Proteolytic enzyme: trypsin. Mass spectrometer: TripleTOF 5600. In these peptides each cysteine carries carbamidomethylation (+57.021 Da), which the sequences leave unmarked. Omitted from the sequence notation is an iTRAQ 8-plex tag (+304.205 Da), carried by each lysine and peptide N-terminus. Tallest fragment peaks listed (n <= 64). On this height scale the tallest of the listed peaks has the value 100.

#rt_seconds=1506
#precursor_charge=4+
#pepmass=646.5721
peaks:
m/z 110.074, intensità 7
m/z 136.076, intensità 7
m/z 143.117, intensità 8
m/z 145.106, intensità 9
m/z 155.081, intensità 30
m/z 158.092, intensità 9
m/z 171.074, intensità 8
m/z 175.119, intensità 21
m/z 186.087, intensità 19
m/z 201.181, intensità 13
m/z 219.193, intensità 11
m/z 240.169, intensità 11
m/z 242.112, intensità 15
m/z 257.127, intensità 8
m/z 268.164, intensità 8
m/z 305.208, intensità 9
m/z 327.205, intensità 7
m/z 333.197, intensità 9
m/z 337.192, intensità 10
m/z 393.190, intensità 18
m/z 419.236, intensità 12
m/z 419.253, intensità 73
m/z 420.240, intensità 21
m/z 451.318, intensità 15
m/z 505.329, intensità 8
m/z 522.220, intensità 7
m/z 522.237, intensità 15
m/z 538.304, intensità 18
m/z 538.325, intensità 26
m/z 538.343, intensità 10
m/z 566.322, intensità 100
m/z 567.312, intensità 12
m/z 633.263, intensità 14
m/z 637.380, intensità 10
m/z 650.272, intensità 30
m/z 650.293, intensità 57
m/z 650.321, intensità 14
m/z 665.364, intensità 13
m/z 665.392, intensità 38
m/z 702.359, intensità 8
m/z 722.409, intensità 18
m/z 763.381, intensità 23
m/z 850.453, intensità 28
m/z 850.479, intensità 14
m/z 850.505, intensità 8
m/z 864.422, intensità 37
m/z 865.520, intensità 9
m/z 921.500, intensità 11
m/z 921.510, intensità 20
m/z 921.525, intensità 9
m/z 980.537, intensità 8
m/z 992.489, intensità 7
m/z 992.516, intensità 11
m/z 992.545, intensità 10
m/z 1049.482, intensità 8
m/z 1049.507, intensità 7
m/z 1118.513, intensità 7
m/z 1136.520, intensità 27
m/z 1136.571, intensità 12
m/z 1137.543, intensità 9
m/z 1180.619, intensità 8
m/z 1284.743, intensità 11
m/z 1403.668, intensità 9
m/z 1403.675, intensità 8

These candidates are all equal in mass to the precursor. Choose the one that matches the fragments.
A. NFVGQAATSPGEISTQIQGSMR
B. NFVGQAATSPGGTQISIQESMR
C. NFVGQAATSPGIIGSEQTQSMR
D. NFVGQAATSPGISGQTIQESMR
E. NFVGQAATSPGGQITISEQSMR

It's D: NFVGQAATSPGISGQTIQESMR.

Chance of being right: 99%
Peak labels:
155.08  internal-PG
158.09  y1-NH3+
175.12  y1+
186.09  internal-GQ
242.11  internal-SPG
268.16  internal-PGI
393.19  y3+
419.25  b1+
522.24  y4+
538.33  a2+
566.32  b2+
633.26  y5-NH3+
650.29  y5+
665.39  b3+
702.36  y13++
722.41  b4+
763.38  y6+
850.48  b5+
864.42  y7+
921.51  b6+
992.49  y8+
992.55  b7+
1049.51  y9+
1118.51  y10-H2O+
1136.52  y10+
1180.62  b9+
1403.68  y13+